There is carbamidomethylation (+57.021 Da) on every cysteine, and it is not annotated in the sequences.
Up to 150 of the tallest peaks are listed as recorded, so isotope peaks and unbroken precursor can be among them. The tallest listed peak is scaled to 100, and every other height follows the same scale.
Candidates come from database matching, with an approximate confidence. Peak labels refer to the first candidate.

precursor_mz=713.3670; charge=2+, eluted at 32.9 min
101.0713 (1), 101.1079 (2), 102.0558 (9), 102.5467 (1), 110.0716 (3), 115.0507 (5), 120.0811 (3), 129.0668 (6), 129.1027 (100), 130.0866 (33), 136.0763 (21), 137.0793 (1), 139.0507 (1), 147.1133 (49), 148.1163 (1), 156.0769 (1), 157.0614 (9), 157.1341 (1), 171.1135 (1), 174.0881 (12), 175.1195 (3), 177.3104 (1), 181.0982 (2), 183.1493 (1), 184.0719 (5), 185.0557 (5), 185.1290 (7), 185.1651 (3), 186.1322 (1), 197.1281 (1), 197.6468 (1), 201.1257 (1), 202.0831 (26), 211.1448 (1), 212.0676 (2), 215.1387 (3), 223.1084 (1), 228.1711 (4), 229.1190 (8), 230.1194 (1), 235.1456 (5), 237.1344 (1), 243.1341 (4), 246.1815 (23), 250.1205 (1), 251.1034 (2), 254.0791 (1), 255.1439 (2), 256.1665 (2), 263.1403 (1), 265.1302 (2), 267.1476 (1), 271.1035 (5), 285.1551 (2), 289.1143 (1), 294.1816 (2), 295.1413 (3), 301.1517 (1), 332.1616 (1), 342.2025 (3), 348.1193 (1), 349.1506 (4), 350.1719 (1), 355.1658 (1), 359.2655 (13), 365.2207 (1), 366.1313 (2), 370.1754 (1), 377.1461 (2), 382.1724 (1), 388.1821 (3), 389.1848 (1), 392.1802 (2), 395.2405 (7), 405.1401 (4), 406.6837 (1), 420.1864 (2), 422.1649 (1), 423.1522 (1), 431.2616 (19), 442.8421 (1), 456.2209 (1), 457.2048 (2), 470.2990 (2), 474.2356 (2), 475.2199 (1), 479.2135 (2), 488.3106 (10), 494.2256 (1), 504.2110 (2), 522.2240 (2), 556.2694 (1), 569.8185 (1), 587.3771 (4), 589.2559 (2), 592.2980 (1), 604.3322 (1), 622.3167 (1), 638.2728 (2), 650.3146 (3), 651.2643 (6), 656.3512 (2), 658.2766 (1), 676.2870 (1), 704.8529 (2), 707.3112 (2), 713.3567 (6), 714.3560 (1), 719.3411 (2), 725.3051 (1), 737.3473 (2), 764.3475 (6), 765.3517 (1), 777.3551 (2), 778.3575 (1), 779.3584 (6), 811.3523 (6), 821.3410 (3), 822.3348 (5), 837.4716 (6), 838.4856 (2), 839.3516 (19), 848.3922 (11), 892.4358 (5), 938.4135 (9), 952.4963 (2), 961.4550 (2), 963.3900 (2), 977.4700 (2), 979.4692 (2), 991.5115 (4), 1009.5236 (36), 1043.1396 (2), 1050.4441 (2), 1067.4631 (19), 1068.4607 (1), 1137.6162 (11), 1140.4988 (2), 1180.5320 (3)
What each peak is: 147.1133: y1; 246.1815: y2; 359.2655: y3; 488.3106: y4; 587.3771: y5; 837.4716: y7; 952.4963: y8; 1009.5236: y9; 1137.6162: y10; 656.3512: y12++; 202.0831: b2; 289.1143: b3; 474.2356: b5; 589.2559: b6; 676.2870: b7; 839.3516: b8; 420.1864: b8++; 938.4135: b9; 1067.4631: b10; 1180.5320: b11; 129.1027: y1-H2O; 130.0866: y1-NH3; 228.1711: y2-H2O; 470.2990: y4-H2O; 991.5115: y9-H2O; 184.0719: b2-H2O; 185.0557: b2-NH3; 271.1035: b3-H2O; 456.2209: b5-H2O; 457.2048: b5-NH3; 658.2766: b7-H2O; 821.3410: b8-H2O; 822.3348: b8-NH3; 1050.4441: b10-NH3; 174.0881: a2; 704.8529: prec-NH3++; 201.1257: int(VE-CO); 215.1387: int(EL-CO); 223.1084: int(SY-CO); 229.1190: int(VE); 235.1456: int(YV-CO); 243.1341: int(EL); 251.1034: int(SY); 263.1403: int(YV); 301.1517: int(KGD); 332.1616: int(SYV-H2O); 342.2025: int(VEL); 348.1193: int(DSY-H2O); 350.1719: int(SYV); 366.1313: int(DSY); 388.1821: int(SKGD); 392.1802: int(YVE); 423.1522: int(GDSY); 479.2135: int(SYVE); 101.1079: imm(K); 102.0558: imm(E); 136.0763: imm(Y); 137.0793: imm(Y) 13C; 148.1163: y1 13C; 389.1848: int(SKGD) 13C; 1068.4607: b10 13C
Best candidate: NSSKGDSYVELVK
Confidence in the match: firm, 99%
Alternative assignments: nothing close
PTMs: none
Formula: C61H100N16O23
Precursor error: +3.3 ppm
Share of listed intensity explained: 71%
Backbone bonds with an ion: 12 of 12
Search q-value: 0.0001
From protein: Membrane protein insertase YidC (yidC, A0AA87TFL3)
Precursor neutral mass: 1424.719 Da
Residues the ladder does not order: none

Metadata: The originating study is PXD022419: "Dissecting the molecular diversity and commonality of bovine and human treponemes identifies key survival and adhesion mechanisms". Sample conditions: organism: Treponema sp. T19; material: cell pellet. The digestion used trypsin. The experiment used Q Exactive as its mass spectrometer.